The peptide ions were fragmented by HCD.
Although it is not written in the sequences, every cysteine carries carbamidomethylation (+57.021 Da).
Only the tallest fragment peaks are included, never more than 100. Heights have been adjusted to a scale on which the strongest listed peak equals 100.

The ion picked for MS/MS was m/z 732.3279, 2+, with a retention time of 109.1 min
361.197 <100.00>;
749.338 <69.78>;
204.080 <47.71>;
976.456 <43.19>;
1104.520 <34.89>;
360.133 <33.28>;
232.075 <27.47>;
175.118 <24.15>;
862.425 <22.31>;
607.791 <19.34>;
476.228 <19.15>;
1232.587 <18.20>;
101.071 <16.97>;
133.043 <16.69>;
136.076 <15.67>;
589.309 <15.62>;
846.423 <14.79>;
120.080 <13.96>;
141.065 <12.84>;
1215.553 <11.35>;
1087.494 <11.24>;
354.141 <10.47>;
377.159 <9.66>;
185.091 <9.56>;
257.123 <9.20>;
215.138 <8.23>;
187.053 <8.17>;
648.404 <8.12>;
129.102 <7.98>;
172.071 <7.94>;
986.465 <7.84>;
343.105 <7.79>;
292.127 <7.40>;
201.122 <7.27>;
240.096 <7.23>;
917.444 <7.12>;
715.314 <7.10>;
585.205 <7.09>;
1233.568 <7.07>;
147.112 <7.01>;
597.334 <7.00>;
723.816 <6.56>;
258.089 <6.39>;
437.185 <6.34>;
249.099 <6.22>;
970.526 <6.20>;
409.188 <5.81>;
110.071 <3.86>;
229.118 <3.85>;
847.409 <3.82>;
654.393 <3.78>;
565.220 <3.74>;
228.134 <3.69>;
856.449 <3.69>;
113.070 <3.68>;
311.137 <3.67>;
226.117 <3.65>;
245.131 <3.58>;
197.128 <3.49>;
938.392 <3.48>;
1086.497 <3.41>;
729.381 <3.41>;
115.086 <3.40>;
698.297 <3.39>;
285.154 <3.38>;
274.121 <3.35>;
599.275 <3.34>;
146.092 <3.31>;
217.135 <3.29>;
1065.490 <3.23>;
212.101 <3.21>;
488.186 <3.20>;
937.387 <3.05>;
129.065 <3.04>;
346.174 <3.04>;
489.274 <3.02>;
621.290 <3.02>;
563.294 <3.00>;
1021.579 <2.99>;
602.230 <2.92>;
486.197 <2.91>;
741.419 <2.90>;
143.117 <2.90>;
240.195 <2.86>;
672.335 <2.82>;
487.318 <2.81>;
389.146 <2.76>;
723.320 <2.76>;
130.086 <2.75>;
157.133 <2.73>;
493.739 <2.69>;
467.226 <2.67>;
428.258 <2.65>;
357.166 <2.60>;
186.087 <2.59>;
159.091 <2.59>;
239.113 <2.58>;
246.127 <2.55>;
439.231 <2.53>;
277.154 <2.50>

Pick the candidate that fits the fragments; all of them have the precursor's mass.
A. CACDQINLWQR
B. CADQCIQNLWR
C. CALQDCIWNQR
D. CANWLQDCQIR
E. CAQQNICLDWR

E
Matched fragment ions of the b and y series: 3 for A, 4 for B, 3 for C, 3 for D and 14 for E.

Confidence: 99%
Assigned peaks: Q immonium (101.071) | a1+ (133.043) | W immonium (159.091) | y1+ (175.118) | internal LD-CO (201.122) | a2+ (204.080) | internal NI (228.134) | internal LD (229.118) | b2+ (232.075) | internal IC-CO (246.127) | internal QQ (257.123) | internal IC (274.121) | b3-NH3+ (343.105) | b3+ (360.133) | y2+ (361.197) | internal CLD (389.146) | y3+ (476.228) | b4+ (488.186) | b5-NH3+ (585.205) | y4+ (589.309) | b5+ (602.230) | y9-H2O++ (607.791) | b6-NH3+ (698.297) | b6+ (715.314) | parent-H2O++ (723.320) | parent-NH3++ (723.816) | y5+ (749.338) | y6+ (862.425) | y7+ (976.456) | y8-H2O+ (1086.497) | y8-NH3+ (1087.494) | y8+ (1104.520) | y9-NH3+ (1215.553) | y9+ (1232.587)